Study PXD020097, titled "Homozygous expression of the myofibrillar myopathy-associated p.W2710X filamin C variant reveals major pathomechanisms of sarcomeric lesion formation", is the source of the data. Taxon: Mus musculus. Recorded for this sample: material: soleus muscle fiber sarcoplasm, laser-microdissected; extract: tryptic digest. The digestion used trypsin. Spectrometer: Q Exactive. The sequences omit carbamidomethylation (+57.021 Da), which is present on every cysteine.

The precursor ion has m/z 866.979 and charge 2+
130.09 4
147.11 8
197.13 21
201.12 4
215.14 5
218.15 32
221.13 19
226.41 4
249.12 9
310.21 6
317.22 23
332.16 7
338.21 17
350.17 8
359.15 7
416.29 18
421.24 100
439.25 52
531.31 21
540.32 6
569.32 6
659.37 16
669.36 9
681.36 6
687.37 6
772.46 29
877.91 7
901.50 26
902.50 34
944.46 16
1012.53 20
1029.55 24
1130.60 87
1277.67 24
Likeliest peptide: QLITFTQELQDVVAK [firm, 99%]
Elemental formula: C78H129N19O25
Calculated monoisotopic mass: 1731.9407 Da
Share of listed intensity explained: 74%
Backbone bonds with an ion: 11 of 14
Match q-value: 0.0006
Protein: Titin (Ttn, A2ASS6)
Species: Mus musculus
Observed mass: 1731.943 Da
Explained peaks:
130.09 4 y1-NH3
147.11 8 y1
197.13 21 int. IT-H2O
201.12 4 y2-NH3
215.14 5 int. IT
218.15 32 y2
221.13 19 int. TF-CO
226.41 4 n/a
249.12 9 int. TF
310.21 6 n/a
317.22 23 y3
332.16 7 int. TFT-H2O
338.21 17 b3-NH3
350.17 8 int. TFT
359.15 7 int. TQE
416.29 18 y4
421.24 100 n/a
439.25 52 b4-NH3
531.31 21 y5
540.32 6 n/a
569.32 6 n/a
659.37 16 y6
669.36 9 n/a
681.36 6 n/a
687.37 6 b6-NH3
772.46 29 y7
877.91 7 n/a
901.50 26 y8
902.50 34 n/a
944.46 16 b8-NH3
1012.53 20 y9-NH3
1029.55 24 y9
1130.60 87 y10
1277.67 24 y11